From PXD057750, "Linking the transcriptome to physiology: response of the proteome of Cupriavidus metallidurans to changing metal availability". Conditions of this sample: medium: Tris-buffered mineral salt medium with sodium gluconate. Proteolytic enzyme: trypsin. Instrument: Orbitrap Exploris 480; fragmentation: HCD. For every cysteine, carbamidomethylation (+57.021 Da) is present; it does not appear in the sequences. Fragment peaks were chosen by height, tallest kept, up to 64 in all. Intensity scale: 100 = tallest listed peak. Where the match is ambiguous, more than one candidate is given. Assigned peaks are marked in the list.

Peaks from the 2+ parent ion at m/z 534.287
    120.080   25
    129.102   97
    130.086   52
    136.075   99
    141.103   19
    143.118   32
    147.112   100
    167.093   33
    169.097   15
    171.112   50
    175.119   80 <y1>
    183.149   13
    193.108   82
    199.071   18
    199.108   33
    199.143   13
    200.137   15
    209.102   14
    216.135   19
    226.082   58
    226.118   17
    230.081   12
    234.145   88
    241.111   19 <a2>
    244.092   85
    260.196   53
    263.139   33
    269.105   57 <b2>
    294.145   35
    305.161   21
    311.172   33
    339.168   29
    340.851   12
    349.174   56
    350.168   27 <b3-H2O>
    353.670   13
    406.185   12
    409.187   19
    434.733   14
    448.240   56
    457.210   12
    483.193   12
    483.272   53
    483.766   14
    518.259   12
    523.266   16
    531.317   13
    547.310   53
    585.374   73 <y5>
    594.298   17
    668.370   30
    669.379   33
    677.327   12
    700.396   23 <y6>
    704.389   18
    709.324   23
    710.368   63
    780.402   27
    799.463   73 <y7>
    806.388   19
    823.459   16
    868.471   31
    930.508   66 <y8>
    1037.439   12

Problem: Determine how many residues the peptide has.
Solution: Residue count: 9.

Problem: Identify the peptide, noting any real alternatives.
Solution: HMVDTPVLR
Confidence: near certain